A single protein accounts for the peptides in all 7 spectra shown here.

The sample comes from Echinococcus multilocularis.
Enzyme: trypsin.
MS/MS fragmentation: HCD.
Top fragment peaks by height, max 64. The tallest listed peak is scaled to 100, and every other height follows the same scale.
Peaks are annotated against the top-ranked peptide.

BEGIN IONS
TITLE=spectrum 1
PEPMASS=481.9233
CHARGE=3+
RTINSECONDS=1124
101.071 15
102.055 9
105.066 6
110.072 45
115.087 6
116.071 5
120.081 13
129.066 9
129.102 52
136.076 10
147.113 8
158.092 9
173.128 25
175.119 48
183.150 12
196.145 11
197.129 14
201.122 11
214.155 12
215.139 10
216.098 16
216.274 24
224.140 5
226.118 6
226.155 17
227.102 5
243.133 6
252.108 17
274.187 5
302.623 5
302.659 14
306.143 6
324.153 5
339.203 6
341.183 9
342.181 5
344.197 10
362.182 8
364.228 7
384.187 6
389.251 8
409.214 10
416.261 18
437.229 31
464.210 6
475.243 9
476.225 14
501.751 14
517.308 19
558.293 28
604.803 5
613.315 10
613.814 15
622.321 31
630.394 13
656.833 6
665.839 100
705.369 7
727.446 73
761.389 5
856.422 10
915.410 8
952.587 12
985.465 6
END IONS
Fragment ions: imm(Q) at 101.071, imm(E) at 102.055, y1-NH3 at 158.092, a2 at 173.128, y1 at 175.119, b2 at 201.122, y2 at 274.187, y6^2 at 344.197, y4 at 416.261, y8^2 at 437.229, y9^2 at 501.751, y10^2 at 558.293, y11-H2O^2 at 613.315, y11-NH3^2 at 613.814, y11^2 at 622.321, y12-H2O^2 at 656.833, y12^2 at 665.839, y8-NH3 at 856.422, y9-NH3 at 985.465
Interpretation: ISQLEGERDAAVR - 99%
Likely interfering peptide: QIHNPKPLQITR (3+), giving y3 at 389.251, y4 at 517.308, y5 at 630.394, y6 at 727.446, y8 at 952.587

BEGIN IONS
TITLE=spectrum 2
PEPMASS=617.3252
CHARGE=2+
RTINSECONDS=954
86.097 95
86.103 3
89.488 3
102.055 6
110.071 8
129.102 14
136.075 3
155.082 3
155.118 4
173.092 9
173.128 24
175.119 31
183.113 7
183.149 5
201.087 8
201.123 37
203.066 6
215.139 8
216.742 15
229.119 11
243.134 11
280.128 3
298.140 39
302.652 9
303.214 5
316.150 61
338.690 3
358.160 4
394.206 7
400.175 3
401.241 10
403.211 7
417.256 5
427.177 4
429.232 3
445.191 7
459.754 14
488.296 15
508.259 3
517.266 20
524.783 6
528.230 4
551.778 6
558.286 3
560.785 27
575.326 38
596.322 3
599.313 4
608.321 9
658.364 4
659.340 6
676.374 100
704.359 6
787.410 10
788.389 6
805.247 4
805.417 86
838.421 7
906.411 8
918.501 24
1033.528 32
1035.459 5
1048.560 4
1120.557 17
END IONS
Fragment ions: imm(L/I) at 86.097, imm(E) at 102.055, a2 at 173.128, y1 at 175.119, b2-H2O at 183.113, b2 at 201.123, SD internal at 203.066, LE-CO internal at 215.139, DL internal at 229.119, LE internal at 243.134, b3-H2O at 298.140, y2 at 303.214, b3 at 316.150, y6^2 at 338.690, DLE internal at 358.160, y7-H2O^2 at 394.206, a4 at 401.241, y7^2 at 403.211, y3 at 417.256, b4 at 429.232, SDLE internal at 445.191, y8^2 at 459.754, y4 at 488.296, y9-H2O^2 at 508.259, y9^2 at 517.266, y10-H2O^2 at 551.778, y10^2 at 560.785, y5 at 575.326, precursor-H2O^2 at 608.321, y6-H2O at 658.364, y6-NH3 at 659.340, y6 at 676.374, y7-H2O at 787.410, y7-NH3 at 788.389, y7 at 805.417, y8 at 918.501, y9 at 1033.528, y10 at 1120.557
Interpretation: LSDLETSANKR - 99%

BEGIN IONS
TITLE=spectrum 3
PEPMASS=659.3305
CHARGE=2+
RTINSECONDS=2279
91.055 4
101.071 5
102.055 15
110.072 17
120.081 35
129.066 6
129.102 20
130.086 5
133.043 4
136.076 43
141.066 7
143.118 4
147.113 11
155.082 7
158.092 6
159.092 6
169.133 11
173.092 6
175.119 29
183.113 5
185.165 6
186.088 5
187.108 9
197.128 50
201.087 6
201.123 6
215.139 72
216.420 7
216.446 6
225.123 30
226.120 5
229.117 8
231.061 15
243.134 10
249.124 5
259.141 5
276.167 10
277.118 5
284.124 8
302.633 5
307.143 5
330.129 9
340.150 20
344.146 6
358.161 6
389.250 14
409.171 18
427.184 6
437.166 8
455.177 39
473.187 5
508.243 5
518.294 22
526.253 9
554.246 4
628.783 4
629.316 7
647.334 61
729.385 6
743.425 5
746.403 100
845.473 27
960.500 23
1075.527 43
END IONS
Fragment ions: a1 at 102.055, y1-NH3 at 158.092, y1 at 175.119, LD-CO internal at 201.123, a2 at 215.139, b2-H2O at 225.123, LD internal at 229.117, DD internal at 231.061, b2 at 243.134, y2-NH3 at 259.141, y2 at 276.167, DDV internal at 330.129, b3-H2O at 340.150, LDD internal at 344.146, b3 at 358.161, y3 at 389.250, b4-H2O at 455.177, b4 at 473.187, y4 at 518.294, b5-H2O at 554.246, y5 at 647.334, y6 at 746.403, y7 at 845.473, y8 at 960.500, y9 at 1075.527
Interpretation: ELDDVVEELTR - 99%

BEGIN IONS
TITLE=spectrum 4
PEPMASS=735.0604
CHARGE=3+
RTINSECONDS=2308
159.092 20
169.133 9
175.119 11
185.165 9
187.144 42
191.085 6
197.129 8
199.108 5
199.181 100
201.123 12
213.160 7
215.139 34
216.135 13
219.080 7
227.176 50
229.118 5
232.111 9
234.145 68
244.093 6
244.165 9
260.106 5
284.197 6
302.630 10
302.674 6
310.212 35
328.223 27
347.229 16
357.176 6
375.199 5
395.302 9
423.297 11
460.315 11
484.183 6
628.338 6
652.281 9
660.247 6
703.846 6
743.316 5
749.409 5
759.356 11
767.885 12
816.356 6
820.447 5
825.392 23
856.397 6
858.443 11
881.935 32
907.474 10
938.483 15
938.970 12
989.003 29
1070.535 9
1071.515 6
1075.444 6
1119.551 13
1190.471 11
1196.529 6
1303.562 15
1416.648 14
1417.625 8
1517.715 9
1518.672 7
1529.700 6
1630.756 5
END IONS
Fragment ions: LT-CO internal at 187.144, LT-H2O internal at 197.129, a2 at 199.181, IS internal at 201.123, LT internal at 215.139, y2-H2O at 216.135, b2 at 227.176, LD internal at 229.118, QM-CO internal at 232.111, y2 at 234.145, DQ internal at 244.093, QM internal at 260.106, b3-H2O at 310.212, b3 at 328.223, y3 at 347.229, LDQ internal at 357.176, b4-H2O at 423.297, y4 at 460.315, y13^2 at 703.846, y7 at 749.409, y14-NH3^2 at 759.356, y14^2 at 767.885, y15^2 at 825.392, y16^2 at 881.935, y9 at 907.474, y17^2 at 938.483, y18^2 at 989.003, y11 at 1119.551, y14-NH3 at 1517.715
Interpretation: LLTLLDQMRPDGTSSDLISK - 99%

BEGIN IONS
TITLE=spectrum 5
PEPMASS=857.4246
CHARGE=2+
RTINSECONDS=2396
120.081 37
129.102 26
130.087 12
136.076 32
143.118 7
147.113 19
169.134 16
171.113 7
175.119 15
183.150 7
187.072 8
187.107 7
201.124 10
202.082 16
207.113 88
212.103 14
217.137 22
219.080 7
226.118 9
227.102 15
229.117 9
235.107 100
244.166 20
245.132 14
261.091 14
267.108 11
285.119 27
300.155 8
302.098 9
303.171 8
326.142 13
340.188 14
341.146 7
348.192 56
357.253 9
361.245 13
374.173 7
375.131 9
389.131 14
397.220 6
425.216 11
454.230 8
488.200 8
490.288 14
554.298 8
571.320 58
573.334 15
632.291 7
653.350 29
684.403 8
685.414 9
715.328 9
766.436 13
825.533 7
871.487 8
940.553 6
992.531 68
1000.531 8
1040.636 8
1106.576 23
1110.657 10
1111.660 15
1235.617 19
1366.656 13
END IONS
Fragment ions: imm(F) at 120.081, y1-H2O at 129.102, y1-NH3 at 130.087, imm(Y) at 136.076, y1 at 147.113, a2 at 207.113, NP internal at 212.103, LM-CO internal at 217.137, PE internal at 227.102, b2 at 235.107, LM internal at 245.132, ME internal at 261.091, PEI internal at 340.188, ENP internal at 341.146, b3 at 348.192, y3 at 361.245, LME internal at 374.173, MEN internal at 375.131, NPEI internal at 454.230, y4 at 490.288, PEIYE internal at 632.291, y5 at 653.350, y6 at 766.436, y8 at 992.531, y9 at 1106.576, y10 at 1235.617, y11 at 1366.656
Interpretation: SFLMENPEIYETLK - 99%

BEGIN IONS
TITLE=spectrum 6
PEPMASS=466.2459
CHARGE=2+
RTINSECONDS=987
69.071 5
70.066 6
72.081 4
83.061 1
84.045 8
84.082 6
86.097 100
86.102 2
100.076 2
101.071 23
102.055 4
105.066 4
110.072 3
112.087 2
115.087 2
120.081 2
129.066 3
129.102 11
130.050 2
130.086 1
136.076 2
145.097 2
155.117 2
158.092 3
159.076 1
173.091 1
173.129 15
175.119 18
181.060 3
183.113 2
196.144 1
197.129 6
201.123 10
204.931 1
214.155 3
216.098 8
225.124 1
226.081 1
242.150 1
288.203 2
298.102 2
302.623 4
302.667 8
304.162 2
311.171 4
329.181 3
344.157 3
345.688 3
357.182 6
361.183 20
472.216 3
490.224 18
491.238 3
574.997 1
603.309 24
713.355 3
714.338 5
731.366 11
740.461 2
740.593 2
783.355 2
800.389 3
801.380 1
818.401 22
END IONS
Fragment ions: imm(E-H2O) at 84.045, imm(L/I) at 86.097, imm(Q) at 101.071, imm(E) at 102.055, imm(R-NH3) at 112.087, y1-NH3 at 158.092, a2 at 173.129, y1 at 175.119, b2-H2O at 183.113, b2 at 201.123, QL-CO internal at 214.155, SQ internal at 216.098, QL internal at 242.150, y2 at 304.162, b3-H2O at 311.171, b3 at 329.181, y3-NH3 at 344.157, y6-H2O^2 at 357.182, y3 at 361.183, y4-H2O at 472.216, y4 at 490.224, y5 at 603.309, y6-H2O at 713.355, y6-NH3 at 714.338, y6 at 731.366, y7-H2O at 800.389, y7-NH3 at 801.380, y7 at 818.401
Interpretation: ISQLEGER - 99%

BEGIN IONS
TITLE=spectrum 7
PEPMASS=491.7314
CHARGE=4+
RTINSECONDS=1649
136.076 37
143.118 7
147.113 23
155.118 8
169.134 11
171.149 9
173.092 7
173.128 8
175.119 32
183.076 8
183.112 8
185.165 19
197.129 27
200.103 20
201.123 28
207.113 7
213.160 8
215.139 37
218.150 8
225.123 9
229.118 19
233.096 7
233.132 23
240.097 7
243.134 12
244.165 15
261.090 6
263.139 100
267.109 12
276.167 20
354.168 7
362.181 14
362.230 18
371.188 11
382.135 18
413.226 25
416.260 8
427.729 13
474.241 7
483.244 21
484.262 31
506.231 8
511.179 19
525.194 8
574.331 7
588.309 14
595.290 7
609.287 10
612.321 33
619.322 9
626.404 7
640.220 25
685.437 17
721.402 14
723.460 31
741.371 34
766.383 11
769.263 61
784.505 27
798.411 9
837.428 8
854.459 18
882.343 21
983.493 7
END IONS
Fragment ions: y1 at 175.119, y3^2 at 207.113, y2 at 276.167, y6-H2O^2 at 362.181, y6^2 at 371.188, b3 at 382.135, y3 at 413.226, y7^2 at 427.729, y8-H2O^2 at 483.244, y4 at 484.262, b4 at 511.179, EHEE internal at 525.194, y5-NH3 at 595.290, y5 at 612.321, b5 at 640.220, y6 at 741.371, b6 at 769.263, y7-NH3 at 837.428, y7 at 854.459, b7 at 882.343, y8 at 983.493
Interpretation: DEHEEELVELEQAHTR - 99%

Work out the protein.
Nonmuscle myosin II heavy chain (EmuJ_000250300, A0A087W258).

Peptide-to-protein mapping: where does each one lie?
LLTLLDQMRPDGTSSDLISK (312-331), SFLMENPEIYETLK (538-551), DEHEEELVELEQAHTR (650-665), ELDDVVEELTR (669-679), ISQLEGER (811-818), ISQLEGERDAAVR (811-823), LSDLETSANKR (885-895).

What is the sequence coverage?
Residue count: 85 covered of 1109 total (8%).